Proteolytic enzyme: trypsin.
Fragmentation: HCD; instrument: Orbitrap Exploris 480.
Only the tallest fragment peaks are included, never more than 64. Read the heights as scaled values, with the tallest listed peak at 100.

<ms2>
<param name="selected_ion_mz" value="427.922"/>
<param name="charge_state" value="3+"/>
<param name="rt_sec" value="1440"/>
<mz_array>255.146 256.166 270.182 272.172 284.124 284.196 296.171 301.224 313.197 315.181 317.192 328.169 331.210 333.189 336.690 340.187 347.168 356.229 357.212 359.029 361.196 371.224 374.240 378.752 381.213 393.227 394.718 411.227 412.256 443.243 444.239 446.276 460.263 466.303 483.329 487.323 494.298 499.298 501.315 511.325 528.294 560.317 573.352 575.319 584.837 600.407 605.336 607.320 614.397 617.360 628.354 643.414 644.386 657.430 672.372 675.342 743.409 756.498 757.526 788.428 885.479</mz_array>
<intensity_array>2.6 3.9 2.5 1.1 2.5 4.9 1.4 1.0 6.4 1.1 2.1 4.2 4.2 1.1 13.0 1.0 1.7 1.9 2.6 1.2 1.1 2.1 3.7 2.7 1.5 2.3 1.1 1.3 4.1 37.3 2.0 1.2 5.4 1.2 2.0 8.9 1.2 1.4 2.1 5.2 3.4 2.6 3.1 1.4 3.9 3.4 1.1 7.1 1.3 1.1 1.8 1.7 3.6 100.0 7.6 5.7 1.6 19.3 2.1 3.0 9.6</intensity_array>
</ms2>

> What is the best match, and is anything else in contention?
ILGIPLDKDAAR - near certain, 99%

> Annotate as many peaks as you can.
284.196: b3, 317.192: y3, 357.212: internal LDK, 394.718: y7 2+, 443.243: y8 2+, 528.294: y10 2+, 560.317: y5, 584.837: y11 2+, 675.342: y6, 788.428: y7, 885.479: y8
Likely interfering peptide: VVGLLQVK, charge 2, m/z 428.29; its peaks: 256.166: b3, 374.240: y3, 487.323: y4, 600.407: y5, 657.430: y6, 756.498: y7